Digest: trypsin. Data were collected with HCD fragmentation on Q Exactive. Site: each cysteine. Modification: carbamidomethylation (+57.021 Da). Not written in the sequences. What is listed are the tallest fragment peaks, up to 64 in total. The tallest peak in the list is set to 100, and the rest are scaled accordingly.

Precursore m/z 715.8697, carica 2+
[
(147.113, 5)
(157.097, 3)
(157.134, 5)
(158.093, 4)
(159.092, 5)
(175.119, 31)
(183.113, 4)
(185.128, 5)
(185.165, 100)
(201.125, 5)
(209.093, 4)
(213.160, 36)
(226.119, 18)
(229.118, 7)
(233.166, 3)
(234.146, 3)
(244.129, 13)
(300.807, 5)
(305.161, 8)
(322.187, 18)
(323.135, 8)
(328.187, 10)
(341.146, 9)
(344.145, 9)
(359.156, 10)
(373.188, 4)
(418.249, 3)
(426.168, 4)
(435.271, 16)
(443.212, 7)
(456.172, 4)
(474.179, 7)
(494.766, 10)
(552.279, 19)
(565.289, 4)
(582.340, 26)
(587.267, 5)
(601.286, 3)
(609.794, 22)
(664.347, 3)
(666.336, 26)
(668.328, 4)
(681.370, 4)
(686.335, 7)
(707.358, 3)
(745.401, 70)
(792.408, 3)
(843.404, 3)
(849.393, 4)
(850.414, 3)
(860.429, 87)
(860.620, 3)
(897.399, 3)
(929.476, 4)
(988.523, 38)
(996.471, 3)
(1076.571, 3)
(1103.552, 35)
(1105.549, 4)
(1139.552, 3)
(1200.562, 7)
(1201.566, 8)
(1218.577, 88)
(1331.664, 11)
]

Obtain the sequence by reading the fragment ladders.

The neutral mass is 1429.725 Da for the 2+ precursor at m/z 715.8697.

The y series goes from the C-terminus, and its starting value is water plus a proton (19.018):
y1 175.119: +156.101 = R
y2 322.187: +147.068 = F
y3 435.271: +113.084 = L/I
y4 582.340: +147.069 = F
y5 745.401: +163.061 = Y
y6 860.429: +115.028 = D
y7 988.523: +128.094 = K
y8 1103.552: +115.029 = D
y9 1218.577: +115.025 = D
y10 1331.664: +113.087 = L/I
Intact peptide (MH+) less the final y ion: 99.07 = V

The b series is read from the N-terminus and starts from a proton (1.007):
b2 213.160: +212.153 = a gap consistent with L/I + V
b3 328.187: +115.027 = D
b4 443.212: +115.025 = D
b6 686.335: +243.123 = a gap consistent with D + K, or R + S
b7 849.393: +163.058 = Y
b8 996.471: +147.078 = F
Last b ion to whole peptide (MH+, less water): 416.25 = a stretch that the mass alone does not identify

Answer: the peptide is VLDDKDYFLFR, with calculated mass 1429.724 Da. Telling L from I takes more than these masses.

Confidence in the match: 99%
Interpreted peaks: [(175.119, "y1"), (322.187, "y2"), (435.271, "y3"), (582.340, "y4"), (745.401, "y5"), (860.429, "y6"), (988.523, "y7"), (494.766, "y7++"), (1103.552, "y8"), (552.279, "y8++"), (1218.577, "y9"), (609.794, "y9++"), (1331.664, "y10"), (666.336, "y10++"), (213.160, "b2"), (328.187, "b3"), (443.212, "b4"), (686.335, "b6"), (849.393, "b7"), (996.471, "b8"), (158.093, "y1-NH3"), (305.161, "y2-NH3"), (418.249, "y3-NH3"), (843.404, "y6-NH3"), (1200.562, "y9-H2O"), (668.328, "b6-H2O"), (185.165, "a2"), (707.358, "precursor-NH3++"), (201.125, "int LD-CO"), (229.118, "int LD"), (244.129, "int DK"), (344.145, "int LDD"), (359.156, "int DDK"), (426.168, "int DYF"), (1201.566, "y9-H2O M+1")]